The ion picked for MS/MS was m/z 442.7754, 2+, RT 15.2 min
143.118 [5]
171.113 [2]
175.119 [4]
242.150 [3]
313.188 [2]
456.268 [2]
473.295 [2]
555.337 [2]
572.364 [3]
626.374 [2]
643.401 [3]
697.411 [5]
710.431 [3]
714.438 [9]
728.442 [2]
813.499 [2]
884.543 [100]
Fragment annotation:
  175.119 y1 +R
  473.295 y4 +AAR
  572.364 y5 +V
  643.401 y6 +A
  714.438 y7 +A
  813.499 y8 +V
  171.113 b2 +AV
  242.150 b3 +A
  313.188 b4 +A
  710.431 b8
  456.268 y4-NH3
  555.337 y5-NH3
  626.374 y6-NH3
  697.411 y7-NH3
  143.118 a2
  884.543 precursor
Best match: AVAAVAARR
Match confidence: 0.99
Other candidates: -
Mods: none
Elemental formula: C37H69N15O10
Calculated mass: 883.5352 Da
Precursor error: +1.2 ppm
Explained intensity: 99%
Backbone bonds with an ion: 6 of 8
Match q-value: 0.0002
Source protein: Neutral alpha-glucosidase AB (GANAB, Q14697)
Precursor neutral mass: 883.536 Da
Residues the ladder does not order: A6-R8

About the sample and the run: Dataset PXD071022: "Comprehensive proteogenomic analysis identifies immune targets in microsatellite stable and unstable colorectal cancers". The sample was sourced from Homo sapiens. Experimental condition: material: primary tumor tissue (colon); clinical group: gastrointestinal stromal tumor; extract: HLA class I peptides (W6/32 immunoprecipitation). Protease digestion: not performed. The mass spectrometer was Orbitrap Ascend.